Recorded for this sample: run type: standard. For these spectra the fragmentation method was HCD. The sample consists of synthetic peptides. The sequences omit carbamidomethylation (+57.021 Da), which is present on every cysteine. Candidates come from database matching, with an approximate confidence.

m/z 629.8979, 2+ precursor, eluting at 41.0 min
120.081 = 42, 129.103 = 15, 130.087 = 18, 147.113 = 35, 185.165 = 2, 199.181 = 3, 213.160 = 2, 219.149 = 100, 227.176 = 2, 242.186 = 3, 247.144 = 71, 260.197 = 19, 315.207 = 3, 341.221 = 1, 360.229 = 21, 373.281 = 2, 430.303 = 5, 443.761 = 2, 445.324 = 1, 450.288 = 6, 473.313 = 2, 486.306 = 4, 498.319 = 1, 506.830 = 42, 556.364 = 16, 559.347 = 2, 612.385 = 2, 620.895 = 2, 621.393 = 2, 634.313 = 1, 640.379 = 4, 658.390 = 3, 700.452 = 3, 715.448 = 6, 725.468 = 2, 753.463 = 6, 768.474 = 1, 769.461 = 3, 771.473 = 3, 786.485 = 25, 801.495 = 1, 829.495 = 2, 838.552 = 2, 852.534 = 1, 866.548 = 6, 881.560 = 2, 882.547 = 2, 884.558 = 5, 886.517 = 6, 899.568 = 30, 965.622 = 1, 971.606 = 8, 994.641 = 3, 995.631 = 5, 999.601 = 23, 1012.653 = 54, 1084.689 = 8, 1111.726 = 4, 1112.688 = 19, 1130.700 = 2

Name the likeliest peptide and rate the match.
  FVLLAREGLLK | 99%

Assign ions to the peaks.
| m/z | ion |
|---|---|
| 219.149 | a_2 |
| 247.144 | b_2 |
| 1012.653 | y_9 |
| 120.081 | Imm-F |
| 506.830 | y_9++ |
| 147.113 | y_1 |
| 899.568 | y_8 |
| 786.485 | y_7 |
| 999.601 | b_9 |
| 360.229 | b_3 |
| 260.197 | y_2 |
| 1112.688 | b_10 |
| 130.087 | y_1-NH3 |
| 556.364 | y_10++ |
| 129.103 | y_1-H2O |
| 1084.689 | a_10 |
| 971.606 | a_9 |
| 886.517 | b_8 |
| 450.288 | y_8++ |
| 715.448 | y_6 |
| 430.303 | y_4 |
| 995.631 | y_9-NH3 |
| 1111.726 | y_10 |
| 242.186 | y_2-H2O |
| 199.181 | internal LL-CO |
| 994.641 | y_9-H2O |
| 769.461 | y_7-NH3 |
| 700.452 | b_6 |
| 829.495 | b_7 |
| 621.393 | parent-H2O++ M+1 |
| 559.347 | y_5 |
| 443.761 | b_8++ |
| 882.547 | y_8-NH3 |
| 620.895 | parent-H2O++ |
| 213.160 | internal VL |
| 227.176 | internal LL |
| 473.313 | b_4 |
| 881.560 | y_8-H2O |
| 185.165 | internal VL-CO |
| 373.281 | y_3 |
| 768.474 | y_7-H2O |
| 801.495 | a_7 |
| 498.319 | y_9-NH3++ |

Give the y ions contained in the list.
y1, y2, y3, y4, y5, y6, y7, y8, y9 and y10.

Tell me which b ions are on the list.
b2, b3, b4, b6, b7, b8, b9 and b10.

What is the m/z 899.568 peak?
Assignment for m/z 899.568: y_8, i.e. the last 8 residues (LAREGLLK), charge 1+.